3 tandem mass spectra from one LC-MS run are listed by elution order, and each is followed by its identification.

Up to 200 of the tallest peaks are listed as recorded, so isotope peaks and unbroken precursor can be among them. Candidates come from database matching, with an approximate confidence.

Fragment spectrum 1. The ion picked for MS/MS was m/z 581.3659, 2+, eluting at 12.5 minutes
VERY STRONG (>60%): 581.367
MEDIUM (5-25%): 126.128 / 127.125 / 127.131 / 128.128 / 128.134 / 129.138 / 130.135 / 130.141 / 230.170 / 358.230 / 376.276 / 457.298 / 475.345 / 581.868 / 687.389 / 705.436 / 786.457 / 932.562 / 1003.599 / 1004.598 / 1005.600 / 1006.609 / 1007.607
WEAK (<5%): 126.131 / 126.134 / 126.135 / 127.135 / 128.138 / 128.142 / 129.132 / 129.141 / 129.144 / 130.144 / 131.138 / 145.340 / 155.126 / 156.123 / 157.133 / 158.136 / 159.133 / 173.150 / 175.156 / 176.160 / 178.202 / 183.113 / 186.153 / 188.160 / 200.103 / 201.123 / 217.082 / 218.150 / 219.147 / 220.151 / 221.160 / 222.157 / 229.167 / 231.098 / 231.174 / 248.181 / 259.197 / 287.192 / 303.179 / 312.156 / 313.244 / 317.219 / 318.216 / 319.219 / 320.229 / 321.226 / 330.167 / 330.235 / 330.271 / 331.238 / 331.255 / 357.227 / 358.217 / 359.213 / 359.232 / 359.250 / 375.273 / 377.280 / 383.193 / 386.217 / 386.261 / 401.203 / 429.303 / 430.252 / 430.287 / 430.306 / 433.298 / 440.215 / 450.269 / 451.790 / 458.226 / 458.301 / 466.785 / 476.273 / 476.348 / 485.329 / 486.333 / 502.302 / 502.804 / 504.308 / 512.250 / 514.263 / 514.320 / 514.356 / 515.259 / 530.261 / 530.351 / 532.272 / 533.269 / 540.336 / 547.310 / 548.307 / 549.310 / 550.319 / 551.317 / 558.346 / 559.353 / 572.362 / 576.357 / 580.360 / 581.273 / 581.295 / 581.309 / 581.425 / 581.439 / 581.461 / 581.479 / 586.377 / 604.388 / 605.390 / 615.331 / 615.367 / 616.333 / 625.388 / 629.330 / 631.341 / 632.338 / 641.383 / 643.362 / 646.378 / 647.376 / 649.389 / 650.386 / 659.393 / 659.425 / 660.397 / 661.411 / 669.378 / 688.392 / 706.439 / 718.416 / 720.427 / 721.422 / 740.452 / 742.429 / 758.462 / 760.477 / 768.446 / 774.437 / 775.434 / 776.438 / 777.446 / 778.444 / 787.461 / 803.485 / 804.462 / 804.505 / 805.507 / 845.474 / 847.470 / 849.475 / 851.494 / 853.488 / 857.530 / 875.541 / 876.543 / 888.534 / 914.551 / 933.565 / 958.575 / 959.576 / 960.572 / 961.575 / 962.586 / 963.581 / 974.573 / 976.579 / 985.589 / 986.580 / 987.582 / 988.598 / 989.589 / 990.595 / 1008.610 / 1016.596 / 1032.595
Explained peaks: y1 376.276, y2 475.345, y3 604.388, y4 705.436, y5 804.505, y6 875.541, b1 287.192, b2 358.230, b3 457.298, b4 558.346, b5 687.389, b6 786.457, y1-NH3 359.250, y3-H2O 586.377, y6-H2O 857.530, b4-H2O 540.336, b5-H2O 669.378, b6-H2O 768.446, a1 259.197, a2 330.235, a3 429.303, a4 530.351, a5 659.393, a6 758.462, parent-H2O^2 572.362, parent^2 581.367, int VT-H2O 183.113, int VT 201.123, int TE 231.098, int VTE-H2O 312.156, int VTE 330.167, int AVTE 401.203, whole tag 230.170, reporter ion 126.128, reporter ion 126.131, reporter ion 126.134, reporter ion 126.135, reporter ion 127.125, reporter ion 127.131, reporter ion 127.135, reporter ion 128.128, reporter ion 128.134, reporter ion 128.138, reporter ion 128.142, reporter ion 129.132, reporter ion 129.138, reporter ion 129.141, reporter ion 129.144, reporter ion 130.135, reporter ion 130.141, reporter ion 130.144, reporter ion 131.138, whole tag 13C 231.174, a2 13C 331.238, b2 13C 359.232, y1 13C 377.280, a3 13C 430.306, b3 13C 458.301, y2 13C 476.348, b4 13C 559.353, y3 13C 605.390, a5 13C 660.397, b5 13C 688.392, y4 13C 706.439, b6 13C 787.461, y5 13C 805.507, y6 13C 876.543
Candidates, best first:
1) (tmt)-GAVTEVK(tmt) (99%)
PTMs: a TMT 6/10/11-plex tag on the N-terminus and a TMT 6/10/11-plex tag on K7; Chemical formula: C46[13C]8H94N10[15N]2O15; Precursor mass error: +0.2 ppm; Bond coverage: 6 of 6

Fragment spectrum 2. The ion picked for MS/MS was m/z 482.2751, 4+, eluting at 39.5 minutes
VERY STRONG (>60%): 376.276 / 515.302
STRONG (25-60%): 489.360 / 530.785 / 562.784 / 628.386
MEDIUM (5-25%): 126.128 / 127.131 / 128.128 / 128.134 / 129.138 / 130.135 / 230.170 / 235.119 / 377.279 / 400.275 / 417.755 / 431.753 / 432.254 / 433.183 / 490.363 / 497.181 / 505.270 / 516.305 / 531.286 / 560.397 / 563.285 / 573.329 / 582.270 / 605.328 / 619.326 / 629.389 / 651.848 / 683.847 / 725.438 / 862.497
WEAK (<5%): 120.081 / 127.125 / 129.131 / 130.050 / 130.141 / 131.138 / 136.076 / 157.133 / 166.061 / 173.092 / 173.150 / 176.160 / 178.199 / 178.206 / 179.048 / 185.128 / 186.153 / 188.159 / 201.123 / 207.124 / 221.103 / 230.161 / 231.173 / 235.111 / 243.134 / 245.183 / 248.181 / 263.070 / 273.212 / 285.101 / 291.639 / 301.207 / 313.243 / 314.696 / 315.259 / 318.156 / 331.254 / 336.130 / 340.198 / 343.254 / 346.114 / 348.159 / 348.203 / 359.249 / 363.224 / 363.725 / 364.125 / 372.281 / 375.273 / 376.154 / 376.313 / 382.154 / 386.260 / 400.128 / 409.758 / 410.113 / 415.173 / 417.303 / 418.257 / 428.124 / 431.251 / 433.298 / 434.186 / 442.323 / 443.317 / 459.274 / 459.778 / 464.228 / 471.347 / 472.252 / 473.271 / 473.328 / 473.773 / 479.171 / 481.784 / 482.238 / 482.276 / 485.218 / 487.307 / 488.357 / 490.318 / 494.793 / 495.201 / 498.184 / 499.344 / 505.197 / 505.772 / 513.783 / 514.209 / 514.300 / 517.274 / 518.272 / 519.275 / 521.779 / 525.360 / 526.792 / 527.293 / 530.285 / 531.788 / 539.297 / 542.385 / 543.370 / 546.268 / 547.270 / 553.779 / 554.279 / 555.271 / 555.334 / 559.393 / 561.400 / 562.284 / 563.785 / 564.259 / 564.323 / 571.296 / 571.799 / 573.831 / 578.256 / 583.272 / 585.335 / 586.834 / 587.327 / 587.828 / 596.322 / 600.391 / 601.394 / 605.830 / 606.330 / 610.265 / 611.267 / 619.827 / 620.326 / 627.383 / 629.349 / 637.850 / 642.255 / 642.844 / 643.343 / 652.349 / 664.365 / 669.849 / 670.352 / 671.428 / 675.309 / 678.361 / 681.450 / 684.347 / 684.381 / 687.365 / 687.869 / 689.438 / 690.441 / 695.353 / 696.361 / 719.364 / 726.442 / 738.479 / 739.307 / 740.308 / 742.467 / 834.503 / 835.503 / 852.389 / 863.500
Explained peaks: y1 376.276, y2 489.360, y2^2 245.183, y3 560.397, y4 689.438, y6^2 459.274, b1 301.207, b2 400.275, b3 515.302, b4 628.386, b5 725.438, b6 862.497, b6^2 431.753, b7^2 505.270, b8^2 562.784, b9^2 619.326, b10^2 683.847, b11^2 719.364, y1-NH3 359.249, y2-H2O 471.347, y3-H2O 542.385, y3-NH3 543.370, y4-H2O 671.428, b8-H2O^2 553.779, a1 273.212, a2 372.281, a3 487.307, a4 600.391, a6 834.503, parent^4 482.276, int AL-CO 157.133, int AL 185.128, int PH-CO 207.124, int PH 235.119, int IE 243.134, int M(ox)D 263.070, int HM(ox) 285.101, int IPH 348.203, int M(ox)DI 376.154, int PHM(ox) 382.154, int HM(ox)D 400.128, int PHM(ox)D 497.181, int M(ox)DIE 505.197, int PHM(ox)DI 610.265, int PHM(ox)DIE 739.307, whole tag 230.170, reporter ion 126.128, reporter ion 127.125, reporter ion 127.131, reporter ion 128.128, reporter ion 128.134, reporter ion 129.131, reporter ion 129.138, reporter ion 130.135, reporter ion 130.141, reporter ion 131.138, whole tag 13C 231.173, y1 13C 377.279, b6^2 13C 432.254, y2 13C 490.363, int PHM(ox)D 13C 498.184, b7^2 13C 505.772, b3 13C 516.305, b8-H2O^2 13C 554.279, y3 13C 561.400, b8^2 13C 563.285, b8^2 13C2 563.785, a4 13C 601.394, int PHM(ox)DI 13C 611.267, b9^2 13C 619.827, b9^2 13C2 620.326, b4 13C 629.389, b10^2 13C 684.347, y4 13C 690.441, b5 13C 726.442, int PHM(ox)DIE 13C 740.308, a6 13C 835.503, b6 13C 863.500
Candidates, best first:
1) (tmt)-AVDIPHM(ox)DIEALK(tmt) (99%)
PTMs: a TMT 6/10/11-plex tag on the N-terminus, oxidation on M7 and a TMT 6/10/11-plex tag on K13; Chemical formula: C80[13C]8H146N18[15N]2O25S; Precursor mass error: +0.8 ppm; Bond coverage: 12 of 12; Source protein: Large ribosomal subunit protein uL1 (Rpl10a, P53026)

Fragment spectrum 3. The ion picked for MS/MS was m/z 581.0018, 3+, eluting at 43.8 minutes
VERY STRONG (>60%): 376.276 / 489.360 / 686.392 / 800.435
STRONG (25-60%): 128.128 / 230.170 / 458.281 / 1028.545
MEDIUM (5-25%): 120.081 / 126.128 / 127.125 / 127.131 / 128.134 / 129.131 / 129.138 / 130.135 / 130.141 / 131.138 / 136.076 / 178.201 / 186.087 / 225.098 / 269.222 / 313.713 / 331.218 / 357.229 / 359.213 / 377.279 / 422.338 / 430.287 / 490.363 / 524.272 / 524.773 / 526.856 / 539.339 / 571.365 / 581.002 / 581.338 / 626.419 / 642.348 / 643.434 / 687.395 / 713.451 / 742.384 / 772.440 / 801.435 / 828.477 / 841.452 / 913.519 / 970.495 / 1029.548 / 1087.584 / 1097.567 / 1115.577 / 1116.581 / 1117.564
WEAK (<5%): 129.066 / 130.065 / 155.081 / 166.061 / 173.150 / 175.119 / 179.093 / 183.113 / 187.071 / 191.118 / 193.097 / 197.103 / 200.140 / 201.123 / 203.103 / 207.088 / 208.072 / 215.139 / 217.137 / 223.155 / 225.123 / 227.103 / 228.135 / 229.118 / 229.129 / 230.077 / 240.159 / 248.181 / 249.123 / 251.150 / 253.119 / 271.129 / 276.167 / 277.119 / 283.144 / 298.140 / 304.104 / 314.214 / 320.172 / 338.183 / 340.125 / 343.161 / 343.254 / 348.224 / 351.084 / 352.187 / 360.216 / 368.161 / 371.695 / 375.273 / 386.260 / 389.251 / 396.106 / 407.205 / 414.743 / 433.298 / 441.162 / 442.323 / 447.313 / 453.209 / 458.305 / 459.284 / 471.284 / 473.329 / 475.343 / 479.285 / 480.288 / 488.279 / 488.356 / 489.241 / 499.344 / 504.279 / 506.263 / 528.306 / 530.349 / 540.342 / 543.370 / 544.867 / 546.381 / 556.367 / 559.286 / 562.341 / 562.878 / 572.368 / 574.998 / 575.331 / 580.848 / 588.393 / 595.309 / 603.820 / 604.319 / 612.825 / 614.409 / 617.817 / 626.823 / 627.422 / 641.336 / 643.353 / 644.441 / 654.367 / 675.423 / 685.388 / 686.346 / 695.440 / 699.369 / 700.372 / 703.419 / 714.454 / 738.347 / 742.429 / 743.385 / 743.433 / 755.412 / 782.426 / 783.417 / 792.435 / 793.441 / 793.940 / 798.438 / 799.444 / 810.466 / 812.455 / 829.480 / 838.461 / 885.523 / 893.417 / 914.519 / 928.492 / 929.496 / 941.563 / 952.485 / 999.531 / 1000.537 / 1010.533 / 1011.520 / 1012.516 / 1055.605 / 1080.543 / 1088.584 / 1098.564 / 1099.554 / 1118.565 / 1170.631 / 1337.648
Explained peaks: y1 376.276, y2 489.360, y3 626.419, y3^2 313.713, y4 713.451, y4^2 357.229, y5 828.477, y5^2 414.743, y6 941.563, y6^2 471.284, y7 1055.605, y7^2 528.306, y8 1170.631, b1 359.213, b2 458.281, b3 571.365, b4 686.392, b5 800.435, b6 913.519, b7 1028.545, b8 1115.577, b9^2 626.823, y4-H2O 695.440, y4-H2O^2 348.224, y5-H2O 810.466, b5-H2O 782.426, b7-H2O 1010.533, b7-NH3 1011.520, b8-H2O 1097.567, b9-H2O^2 617.817, a1 331.218, a2 430.287, a3 543.370, a5 772.440, a6 885.523, a8 1087.584, parent-H2O^3 574.998, parent-NH3^3 575.331, parent^3 581.002, int SH-CO 197.103, int NL-CO 200.140, int LD-CO 201.123, int SH-H2O 207.088, int HL-CO 223.155, int SH 225.098, int NL 228.135, int LD 229.118, int DN 230.077, int HL 251.150, int SHL-H2O 320.172, int SHL 338.183, int DSH 340.125, int LDN 343.161, int LDSH 453.209, whole tag 230.170, reporter ion 126.128, reporter ion 127.125, reporter ion 127.131, reporter ion 128.128, reporter ion 128.134, reporter ion 129.131, reporter ion 129.138, reporter ion 130.135, reporter ion 130.141, reporter ion 131.138, y3^2 13C 314.214, b1 13C 360.216, y1 13C 377.279, b2 13C 459.284, y2 13C 490.363, b3 13C 572.368, parent^3 13C 581.338, y3 13C 627.422, b4 13C 687.395, y4 13C 714.454, b5 13C 801.435, y5 13C 829.480, b6 13C 914.519, b7-NH3 13C 1012.516, b7 13C 1029.548, a8 13C 1088.584, b8-H2O 13C 1098.564, b8 13C 1116.581
Candidates, best first:
1) (tmt)-EVLDNLDSHLK(tmt) (99%)
PTMs: a TMT 6/10/11-plex tag on the N-terminus and a TMT 6/10/11-plex tag on K11; Chemical formula: C71[13C]8H131N17[15N]2O24; Precursor mass error: +0.7 ppm; Bond coverage: 10 of 10; Source protein: L-gulonolactone oxidase (Gulo, P58710)

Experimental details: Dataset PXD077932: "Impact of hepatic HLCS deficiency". Origin (species): Mus musculus. Experimental condition: run type: fraction series; material: liver; genotype: Hlcs floxed; time: 24 h fasted; tmt mix: eGFP-injected control and iCre-injected Hlcs liver knockout; fraction: 1. Digested with trypsin. The instrument in this experiment was Orbitrap Fusion Lumos; ions were fragmented by HCD.